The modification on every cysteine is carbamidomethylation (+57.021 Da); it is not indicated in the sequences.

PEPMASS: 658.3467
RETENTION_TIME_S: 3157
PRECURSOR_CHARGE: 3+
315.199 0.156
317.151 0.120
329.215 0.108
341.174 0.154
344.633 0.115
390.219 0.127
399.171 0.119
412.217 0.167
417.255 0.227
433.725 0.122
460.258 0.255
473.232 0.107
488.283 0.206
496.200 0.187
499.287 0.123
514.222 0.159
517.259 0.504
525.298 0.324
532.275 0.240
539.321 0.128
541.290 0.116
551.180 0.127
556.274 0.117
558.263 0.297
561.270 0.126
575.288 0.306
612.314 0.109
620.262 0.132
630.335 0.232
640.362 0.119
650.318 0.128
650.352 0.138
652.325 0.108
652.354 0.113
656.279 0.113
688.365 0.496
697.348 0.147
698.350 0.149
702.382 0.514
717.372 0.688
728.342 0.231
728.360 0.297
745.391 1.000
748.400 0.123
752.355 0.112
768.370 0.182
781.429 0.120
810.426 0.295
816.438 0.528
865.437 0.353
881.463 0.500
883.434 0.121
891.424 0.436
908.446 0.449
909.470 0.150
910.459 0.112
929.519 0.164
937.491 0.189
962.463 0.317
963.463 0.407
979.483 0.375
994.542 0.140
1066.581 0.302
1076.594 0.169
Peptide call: IINEPTAAAIAYGLDK[Carbamyl]GGR
Posterior probability: 40%
Could also be: nothing close
Precursor neutral mass: 1972.018 Da
Assignments: 412.217 [PTAAA internal]; 460.258 [y4]; 525.298 [PTAAAI internal]; 558.263 [y5-NH3]; 575.288 [y5]; 688.365 [y6]; 728.360 [y7-NH3]; 745.391 [y7]; 810.426 [b8]; 881.463 [b9]; 891.424 [y8-NH3]; 908.446 [y8]; 962.463 [y9-NH3]; 979.483 [y9]; 994.542 [b10]

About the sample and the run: The sample: organism: Macaca fascicularis; material: sperm. Protein cleavage by trypsin. The instrument used was timsTOF Pro.